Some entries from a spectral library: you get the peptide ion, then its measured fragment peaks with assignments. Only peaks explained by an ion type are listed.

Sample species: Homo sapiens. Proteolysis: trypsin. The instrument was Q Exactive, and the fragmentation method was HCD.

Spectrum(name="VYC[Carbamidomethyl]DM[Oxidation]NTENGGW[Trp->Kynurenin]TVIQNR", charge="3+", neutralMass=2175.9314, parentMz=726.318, Mz=[102.055, 133.043, 136.075, 172.071, 175.119, 235.144, 263.139, 272.135, 276.065, 289.162, 400.193, 417.220, 423.100, 423.169, 439.128, 513.277, 530.303, 538.194, 629.372, 685.230, 730.419, 799.270, 883.300, 903.469, 920.492, 977.514, 1016.523, 1029.362, 1034.534, 1148.578, 1277.620], ab=[6, 12, 41, 4, 12, 41, 18, 5, 6, 14, 7, 40, 7, 8, 5, 5, 100, 4, 69, 5, 91, 5, 4, 7, 15, 14, 5, 4, 20, 20, 5], label=["immonium E", "immonium C(cam)", "immonium Y", "internal NG", "y1+", "a2+", "b2+", "y2-NH3+", "internal C[Carbamidomethyl]D", "y2+", "y3-NH3+", "y3+", "internal C[Carbamidomethyl]DM[Oxidation]", "b3+", "internal YC[Carbamidomethyl]D", "y4-NH3+", "y4+", "b4+", "y5+", "b5+", "y6+", "b6+", "b7-NH3+", "y7-NH3+", "y7+", "y8+", "y9-H2O+", "b8+", "y9+", "y10+", "y11+"])
Assignment confidence: 90%